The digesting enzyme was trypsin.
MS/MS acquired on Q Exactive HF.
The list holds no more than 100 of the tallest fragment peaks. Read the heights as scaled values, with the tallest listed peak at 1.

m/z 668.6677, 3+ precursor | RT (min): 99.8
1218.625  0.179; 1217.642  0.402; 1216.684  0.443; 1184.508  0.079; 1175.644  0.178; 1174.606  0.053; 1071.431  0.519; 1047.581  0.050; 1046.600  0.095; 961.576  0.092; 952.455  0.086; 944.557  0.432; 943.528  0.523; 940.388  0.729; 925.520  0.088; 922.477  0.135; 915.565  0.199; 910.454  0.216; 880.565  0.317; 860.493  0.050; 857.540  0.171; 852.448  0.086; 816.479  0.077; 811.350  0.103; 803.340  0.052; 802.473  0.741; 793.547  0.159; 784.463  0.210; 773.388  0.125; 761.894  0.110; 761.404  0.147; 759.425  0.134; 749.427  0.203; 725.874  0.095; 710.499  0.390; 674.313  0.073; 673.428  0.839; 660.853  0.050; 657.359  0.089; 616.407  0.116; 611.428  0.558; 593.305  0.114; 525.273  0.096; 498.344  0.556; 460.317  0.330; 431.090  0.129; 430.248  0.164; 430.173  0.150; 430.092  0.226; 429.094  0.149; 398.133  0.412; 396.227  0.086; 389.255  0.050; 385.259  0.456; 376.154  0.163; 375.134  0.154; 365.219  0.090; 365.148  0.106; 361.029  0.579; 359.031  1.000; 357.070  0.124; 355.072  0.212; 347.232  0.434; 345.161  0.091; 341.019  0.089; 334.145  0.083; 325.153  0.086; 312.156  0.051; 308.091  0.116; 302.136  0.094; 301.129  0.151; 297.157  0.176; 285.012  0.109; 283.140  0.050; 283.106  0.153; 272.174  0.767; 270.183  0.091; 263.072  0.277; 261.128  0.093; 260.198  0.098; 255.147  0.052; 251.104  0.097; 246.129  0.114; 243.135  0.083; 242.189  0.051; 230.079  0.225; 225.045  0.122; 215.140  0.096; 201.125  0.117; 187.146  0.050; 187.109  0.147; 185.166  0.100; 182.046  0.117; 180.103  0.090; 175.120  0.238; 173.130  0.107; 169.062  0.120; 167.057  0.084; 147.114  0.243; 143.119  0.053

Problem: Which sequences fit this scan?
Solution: EGNDLYHEMIEGGVISLK (confidence 99%)

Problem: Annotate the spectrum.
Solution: 147.114: y1, 169.062: b2-H2O, 242.189: y2-H2O, 260.198: y2, 270.183: internal-GVI, 283.106: b3-H2O, 347.232: y3, 398.133: b4-H2O, 430.173: internal-YHE, 460.317: y4, 616.407: y6, 673.428: y7, 784.463: y8-H2O, 802.473: y8, 811.350: b7-H2O, 852.448: y15^2+, 915.565: y9, 940.388: b8-H2O, 1046.600: y10, 1071.431: b9-H2O, 1175.644: y11, 1184.508: b10-H2O

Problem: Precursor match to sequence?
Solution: Calc. m/z 668.6629, error +7.1 ppm.

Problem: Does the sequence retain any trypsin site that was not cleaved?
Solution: Zero missed sites.

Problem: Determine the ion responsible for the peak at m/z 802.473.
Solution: m/z 802.473: y8, the last 8 residues (EGGVISLK), charge 1+.